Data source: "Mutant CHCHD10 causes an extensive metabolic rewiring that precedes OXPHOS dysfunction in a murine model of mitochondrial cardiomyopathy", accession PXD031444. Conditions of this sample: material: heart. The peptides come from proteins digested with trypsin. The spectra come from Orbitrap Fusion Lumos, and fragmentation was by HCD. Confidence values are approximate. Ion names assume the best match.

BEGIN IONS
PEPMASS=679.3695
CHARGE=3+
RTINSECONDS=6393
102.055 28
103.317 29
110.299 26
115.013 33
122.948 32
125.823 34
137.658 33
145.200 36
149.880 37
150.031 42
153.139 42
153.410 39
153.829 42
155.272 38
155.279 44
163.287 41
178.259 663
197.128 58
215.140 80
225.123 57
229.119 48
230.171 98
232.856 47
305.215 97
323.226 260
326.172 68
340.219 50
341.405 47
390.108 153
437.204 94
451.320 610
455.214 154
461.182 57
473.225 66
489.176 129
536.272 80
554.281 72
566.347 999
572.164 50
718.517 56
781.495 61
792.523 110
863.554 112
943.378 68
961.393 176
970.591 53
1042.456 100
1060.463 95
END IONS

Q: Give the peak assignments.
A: 451.320 [y1], 566.347 [y2], 340.219 [y3++], 792.523 [y4], 863.554 [y5], 473.225 [b4], 961.393 [b8], 1060.463 [b9], 225.123 [b2-H2O], 455.214 [b4-H2O], 554.281 [b5-H2O], 943.378 [b8-H2O], 1042.456 [b9-H2O], 102.055 [a1], 215.140 [a2], 229.119 [int(LD)], 390.108 [int(C(+57.02)ND)], 489.176 [int(VC(+57.02)ND)], 305.215 [tag ion]

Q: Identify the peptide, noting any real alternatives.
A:
1) ELETVC(+57.02)NDVLALLDK(+304.21) - confident